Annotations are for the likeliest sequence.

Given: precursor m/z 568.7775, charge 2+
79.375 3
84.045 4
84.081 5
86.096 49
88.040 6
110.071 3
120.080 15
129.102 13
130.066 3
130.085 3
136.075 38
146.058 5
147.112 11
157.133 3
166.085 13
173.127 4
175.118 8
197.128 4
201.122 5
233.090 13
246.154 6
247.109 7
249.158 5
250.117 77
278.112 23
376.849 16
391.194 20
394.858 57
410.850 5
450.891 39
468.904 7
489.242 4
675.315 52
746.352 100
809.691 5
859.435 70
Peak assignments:
- 84.045: imm(E-18)
- 86.096: imm(L/I)
- 136.075: imm(Y)
- 175.118: y1
- 246.154: y2
- 250.117: a2
- 278.112: b2
- 391.194: b3
- 489.242: y4
- 675.315: y5
- 746.352: y6
- 859.435: y7
Leading candidate: NYLAWNEAR [99%]
Modifications: none; Molecular formula: C51H73N15O15; Backbone bonds with an ion: 6 of 8; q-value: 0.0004; Order not shown by the fragments: N1-Y2, N6-E7

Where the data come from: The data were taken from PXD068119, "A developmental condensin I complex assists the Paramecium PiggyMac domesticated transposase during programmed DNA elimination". This one is from Paramecium tetraurelia. Digestion of the proteins employed trypsin. Instrument for these spectra: timsTOF Pro 2.